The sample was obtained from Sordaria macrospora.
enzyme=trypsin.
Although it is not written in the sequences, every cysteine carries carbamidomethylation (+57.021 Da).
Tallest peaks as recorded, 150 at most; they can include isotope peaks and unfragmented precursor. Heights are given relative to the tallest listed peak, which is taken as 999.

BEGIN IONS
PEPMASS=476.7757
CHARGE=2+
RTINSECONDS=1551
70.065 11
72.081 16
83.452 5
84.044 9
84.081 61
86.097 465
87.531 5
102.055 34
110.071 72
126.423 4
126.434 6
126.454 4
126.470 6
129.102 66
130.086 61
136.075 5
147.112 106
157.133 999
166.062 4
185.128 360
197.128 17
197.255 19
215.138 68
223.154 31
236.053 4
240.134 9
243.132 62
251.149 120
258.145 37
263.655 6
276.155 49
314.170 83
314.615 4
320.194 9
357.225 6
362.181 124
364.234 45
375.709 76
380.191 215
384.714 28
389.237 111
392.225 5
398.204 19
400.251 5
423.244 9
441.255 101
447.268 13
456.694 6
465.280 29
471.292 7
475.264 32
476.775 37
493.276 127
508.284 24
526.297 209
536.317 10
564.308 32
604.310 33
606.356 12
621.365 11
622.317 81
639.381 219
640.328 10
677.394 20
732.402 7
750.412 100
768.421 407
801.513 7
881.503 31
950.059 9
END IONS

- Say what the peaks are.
  157.133 is a2, 86.097 is immonium L/I, 768.421 is y6, 185.128 is b2, 639.381 is y5, 380.191 is internal-EIH, 526.297 is y4, 493.276 is internal-LEIH, 362.181 is internal-EIH-H2O, 251.149 is internal-IH, 389.237 is y3, 147.112 is y1, 441.255 is y7++, 750.412 is y6-H2O, 314.170 is b3, 375.709 is y6-H2O++, 110.071 is immonium H, 215.138 is internal-LE-CO, 129.102 is y1-H2O, 243.132 is internal-LE, 84.081 is immonium K-NH3, 130.086 is y1-NH3, 276.155 is y2, 364.234 is internal-IHL, 476.775 is prec++, 258.145 is y2-H2O, 102.055 is immonium E, 564.308 is b5, 881.503 is y7, 223.154 is internal-IH-CO, 384.714 is y6++, 508.284 is y4-H2O, 677.394 is b6, 621.365 is y5-H2O, 536.317 is a5, 84.044 is immonium E-H2O, 320.194 is y5++, 263.655 is y4++

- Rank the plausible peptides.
  ALEIHLEK
Match probability: 99%

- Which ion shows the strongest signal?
  The m/z 157.133 peak is a2, meaning the first 2 residues (AL), charge 1+, minus CO.

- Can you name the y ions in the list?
  y1, y2, y3, y4, y5, y6 and y7.